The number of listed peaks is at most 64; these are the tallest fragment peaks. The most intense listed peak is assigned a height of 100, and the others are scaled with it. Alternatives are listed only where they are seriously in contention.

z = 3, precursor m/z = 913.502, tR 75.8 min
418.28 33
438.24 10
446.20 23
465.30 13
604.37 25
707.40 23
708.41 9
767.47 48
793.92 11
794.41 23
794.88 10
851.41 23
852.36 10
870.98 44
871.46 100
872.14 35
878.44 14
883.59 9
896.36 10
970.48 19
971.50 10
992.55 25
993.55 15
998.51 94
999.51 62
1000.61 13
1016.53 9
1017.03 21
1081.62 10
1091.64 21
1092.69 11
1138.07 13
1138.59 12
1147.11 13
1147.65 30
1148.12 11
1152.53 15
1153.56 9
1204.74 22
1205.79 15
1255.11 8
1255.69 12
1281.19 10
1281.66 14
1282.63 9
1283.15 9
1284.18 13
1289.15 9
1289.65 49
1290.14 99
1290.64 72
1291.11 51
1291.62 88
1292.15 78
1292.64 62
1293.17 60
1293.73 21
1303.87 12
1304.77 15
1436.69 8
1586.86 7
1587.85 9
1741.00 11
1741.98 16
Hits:
* [TMTpro]-C[Carbamidomethyl]LESGFPGPGEVLVNK[TMTpro]PSSR (confident, 99%)
Modified residues: a TMTpro tag on the N-terminus, carbamidomethylation on C1 and a TMTpro tag on K16
Formula: C108[13C]14H198N28[15N]4O36S
Bond coverage: 13 of 19
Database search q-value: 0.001
Source protein: Serine protease (KY5_5120, A0A291QF06)
Cleavage: one end was not made by the enzyme
Stretches of unproven order: L2-E3, P7-G8, P9-E11, P17-S19
Annotated peaks:
418.28 33 unknown
438.24 10 unknown
446.20 23 y4
465.30 13 b1
604.37 25 unknown
707.40 23 b3
708.41 9 b3 iso1
767.47 48 unknown
793.92 11 y12 2+
794.41 23 b4
794.88 10 unknown
851.41 23 b5
852.36 10 b5 iso1
870.98 44 unknown
871.46 100 y14 2+
872.14 35 unknown
878.44 14 y5
883.59 9 unknown
896.36 10 unknown
970.48 19 a6
971.50 10 unknown
992.55 25 y6
993.55 15 y6 iso1
998.51 94 b6
999.51 62 b6 iso1
1000.61 13 unknown
1016.53 9 unknown
1017.03 21 y17 2+
1081.62 10 unknown
1091.64 21 y7
1092.69 11 y7 iso1
1138.07 13 y19 2+ or b16-H2O 2+
1138.59 12 unknown
1147.11 13 b16 2+
1147.65 30 unknown
1148.12 11 unknown
1152.53 15 b8
1153.56 9 b8 iso1
1204.74 22 y8
1205.79 15 y8 iso1
1255.11 8 unknown
1255.69 12 unknown
1281.19 10 unknown
1281.66 14 unknown
1282.63 9 unknown
1283.15 9 b19 2+
1284.18 13 unknown
1289.15 9 unknown
1289.65 49 unknown
1290.14 99 unknown
1290.64 72 unknown
1291.11 51 unknown
1291.62 88 unknown
1292.15 78 unknown
1292.64 62 unknown
1293.17 60 unknown
1293.73 21 unknown
1303.87 12 y9
1304.77 15 unknown
1436.69 8 unknown
1586.86 7 y12
1587.85 9 y12 iso1
1741.00 11 y14
1741.98 16 unknown

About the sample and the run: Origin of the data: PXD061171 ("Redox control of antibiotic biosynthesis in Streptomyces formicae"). This one is from Streptomyces formicae. Conditions of this sample: material: whole-cell biomass; medium: SFM agar; time: 5 days growth. The proteins were cleaved with trypsin. The measurements used Orbitrap Eclipse as the mass spectrometer and CID for fragmentation. Fragment tolerance: 0.5 m/z.